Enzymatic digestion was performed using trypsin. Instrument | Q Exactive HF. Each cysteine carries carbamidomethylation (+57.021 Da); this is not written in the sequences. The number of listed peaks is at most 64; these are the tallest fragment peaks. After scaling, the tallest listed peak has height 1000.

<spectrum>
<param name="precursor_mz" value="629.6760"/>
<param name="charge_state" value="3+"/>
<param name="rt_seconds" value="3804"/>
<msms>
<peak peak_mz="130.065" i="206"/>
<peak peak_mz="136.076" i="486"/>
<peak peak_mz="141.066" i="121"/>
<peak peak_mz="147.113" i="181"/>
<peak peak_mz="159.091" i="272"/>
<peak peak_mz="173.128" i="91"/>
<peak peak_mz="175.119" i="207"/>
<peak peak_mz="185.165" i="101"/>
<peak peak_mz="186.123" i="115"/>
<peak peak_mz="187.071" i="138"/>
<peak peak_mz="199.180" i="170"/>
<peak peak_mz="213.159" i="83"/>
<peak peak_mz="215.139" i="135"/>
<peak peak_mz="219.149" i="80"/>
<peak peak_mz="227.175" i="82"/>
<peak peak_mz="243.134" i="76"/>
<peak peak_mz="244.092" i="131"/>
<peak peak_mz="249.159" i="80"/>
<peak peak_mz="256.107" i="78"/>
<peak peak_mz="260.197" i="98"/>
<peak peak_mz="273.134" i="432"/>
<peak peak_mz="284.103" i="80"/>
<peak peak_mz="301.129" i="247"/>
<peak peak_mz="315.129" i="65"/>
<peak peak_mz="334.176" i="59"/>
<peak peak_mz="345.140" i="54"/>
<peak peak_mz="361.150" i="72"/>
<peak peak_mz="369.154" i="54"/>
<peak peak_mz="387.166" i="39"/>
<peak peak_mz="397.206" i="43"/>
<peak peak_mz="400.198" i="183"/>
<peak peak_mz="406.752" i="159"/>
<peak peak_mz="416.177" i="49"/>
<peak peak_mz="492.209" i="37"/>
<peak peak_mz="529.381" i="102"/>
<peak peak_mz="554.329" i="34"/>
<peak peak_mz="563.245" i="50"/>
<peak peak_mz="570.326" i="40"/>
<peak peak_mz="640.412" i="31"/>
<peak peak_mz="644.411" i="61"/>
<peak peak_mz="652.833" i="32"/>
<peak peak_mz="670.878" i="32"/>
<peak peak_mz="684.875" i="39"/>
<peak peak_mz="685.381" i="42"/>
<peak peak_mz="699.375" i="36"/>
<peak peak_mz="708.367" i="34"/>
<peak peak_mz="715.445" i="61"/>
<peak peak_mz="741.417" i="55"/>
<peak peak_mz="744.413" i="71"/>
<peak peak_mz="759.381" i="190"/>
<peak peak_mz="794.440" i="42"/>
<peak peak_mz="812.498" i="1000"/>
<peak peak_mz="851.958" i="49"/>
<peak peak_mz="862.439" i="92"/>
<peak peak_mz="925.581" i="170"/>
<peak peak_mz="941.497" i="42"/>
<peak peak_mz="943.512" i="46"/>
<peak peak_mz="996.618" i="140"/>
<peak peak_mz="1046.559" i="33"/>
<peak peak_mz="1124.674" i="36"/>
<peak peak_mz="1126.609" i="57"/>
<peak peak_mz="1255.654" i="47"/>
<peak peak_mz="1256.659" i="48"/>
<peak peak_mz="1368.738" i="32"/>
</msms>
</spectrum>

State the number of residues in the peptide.
The peptide has 16 residues.

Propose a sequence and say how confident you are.
NWVFTDQALPADLIKR
P(correct): 0.99

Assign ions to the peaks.
* 175.119 = y1
* 529.381 = y4
* 644.411 = y5
* 715.445 = y6
* 812.498 = y7
* 406.752 = y7(2+)
* 925.581 = y8
* 996.618 = y9
* 1124.674 = y10
* 670.878 = y12(2+)
* 744.413 = y13(2+)
* 301.129 = b2
* 400.198 = b3
* 554.329 = y10-17(2+)
* 284.103 = b2-17
* 273.134 = a2
* 187.071 = AD internal
* 199.180 = LI-28 internal
* 227.175 = LI internal
* 244.092 = DQ internal
* 315.129 = DQA internal
* 345.140 = TDQ internal
* 397.206 = LPAD internal
* 416.177 = TDQA internal
* 492.209 = FTDQ internal
* 159.091 = immonium W

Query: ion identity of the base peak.
The signal at m/z 812.498 is annotated y7: the last 7 residues (PADLIKR), charge 1+.